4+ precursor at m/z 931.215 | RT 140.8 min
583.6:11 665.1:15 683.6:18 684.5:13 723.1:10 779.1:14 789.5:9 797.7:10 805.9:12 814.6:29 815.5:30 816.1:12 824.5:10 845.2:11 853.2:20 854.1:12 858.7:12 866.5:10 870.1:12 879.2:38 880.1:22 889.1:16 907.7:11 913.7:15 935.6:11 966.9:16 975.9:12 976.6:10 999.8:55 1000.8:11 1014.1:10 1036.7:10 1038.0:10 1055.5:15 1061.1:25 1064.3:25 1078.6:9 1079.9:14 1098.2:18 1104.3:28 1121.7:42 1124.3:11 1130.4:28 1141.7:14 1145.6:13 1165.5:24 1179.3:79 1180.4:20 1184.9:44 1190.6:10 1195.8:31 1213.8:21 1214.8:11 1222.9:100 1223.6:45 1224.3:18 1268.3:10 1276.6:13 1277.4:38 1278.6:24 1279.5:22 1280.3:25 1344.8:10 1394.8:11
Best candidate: GLEIEK(+8.01)QETELSDDELQEAIDHSLGHLAEMVVK(+8.01)
Certainty: 99%
Mods: a heavy SILAC label on K6 and a heavy SILAC label on K33
Molecular formula: C146[13C]12H257N37[15N]4O59S
Share of listed intensity explained: 36%
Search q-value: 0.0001
Neutral mass: 3720.831 Da
Annotation: y(15)²⁺ at 814.6, y(16)²⁺ at 879.2, b(8) at 935.6, y(18)²⁺ at 999.8, b(9) at 1036.7, y(19)²⁺ at 1064.3, y(20)²⁺ at 1121.7, b(10) at 1165.5, y(21)²⁺ at 1179.3, y(31)³⁺ at 1184.9, y(22)²⁺ at 1222.9, b(25)²⁺ at 1394.8

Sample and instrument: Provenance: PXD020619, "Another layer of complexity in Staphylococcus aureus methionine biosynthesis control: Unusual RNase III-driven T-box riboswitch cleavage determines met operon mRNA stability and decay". Organism of origin: Staphylococcus aureus subsp. aureus str. Newman. enzyme=trypsin. Ion dissociation was performed by CID. Low-resolution MS/MS; allow 0.5 m/z on fragment masses.